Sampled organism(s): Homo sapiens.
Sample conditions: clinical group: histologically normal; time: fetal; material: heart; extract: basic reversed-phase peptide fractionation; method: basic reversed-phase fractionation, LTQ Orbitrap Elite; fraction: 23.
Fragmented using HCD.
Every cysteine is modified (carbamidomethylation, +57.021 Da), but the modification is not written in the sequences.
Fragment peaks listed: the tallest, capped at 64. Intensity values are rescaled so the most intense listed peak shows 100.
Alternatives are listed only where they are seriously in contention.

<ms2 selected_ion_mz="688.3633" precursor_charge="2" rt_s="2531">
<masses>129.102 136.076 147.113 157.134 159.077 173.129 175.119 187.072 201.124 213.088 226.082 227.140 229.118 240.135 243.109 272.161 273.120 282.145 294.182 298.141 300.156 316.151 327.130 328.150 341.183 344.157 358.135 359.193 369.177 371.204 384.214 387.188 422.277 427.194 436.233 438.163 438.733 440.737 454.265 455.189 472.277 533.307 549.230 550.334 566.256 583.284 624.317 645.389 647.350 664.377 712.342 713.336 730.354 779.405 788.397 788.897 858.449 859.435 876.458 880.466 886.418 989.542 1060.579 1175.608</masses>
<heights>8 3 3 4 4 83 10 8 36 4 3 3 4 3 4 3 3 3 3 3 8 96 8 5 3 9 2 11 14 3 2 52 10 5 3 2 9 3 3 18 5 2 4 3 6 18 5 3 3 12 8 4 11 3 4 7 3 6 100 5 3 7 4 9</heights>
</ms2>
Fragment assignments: 129.10 is y(1)-H2O, 147.11 is y(1), 159.08 is internal DA-CO, 173.13 is a(2), 187.07 is internal DA, 201.12 is b(2), 213.09 is internal PD, 229.12 is internal ID, 243.11 is internal NQ, 294.18 is y(2), 298.14 is b(3)-H2O, 300.16 is internal IDA, 316.15 is b(3), 327.13 is internal PDN, 358.14 is internal DNQ, 359.19 is a(4), 369.18 is b(4)-H2O, 371.20 is internal NQK, 387.19 is b(4), 422.28 is y(3), 438.73 is y(7)++, 455.19 is internal PDNQ, 533.31 is y(4)-NH3, 550.33 is y(4), 583.28 is internal PDNQK, 647.35 is y(5)-NH3, 664.38 is y(5), 730.35 is internal PDNQKF, 779.41 is y(6), 858.45 is y(7)-H2O, 859.44 is y(7)-NH3, 876.46 is y(7), 989.54 is y(8), 1060.58 is y(9), 1175.61 is y(10)
Top candidate: SIDAIPDNQKFK
Match confidence: 0.99
Modified residues: none | Chemical formula: C61H98N16O20 | Precursor mass error: -1.7 ppm | Bond coverage: 10 of 11 | Neutral mass: 1374.712 Da | Order not shown by the fragments: S1-I2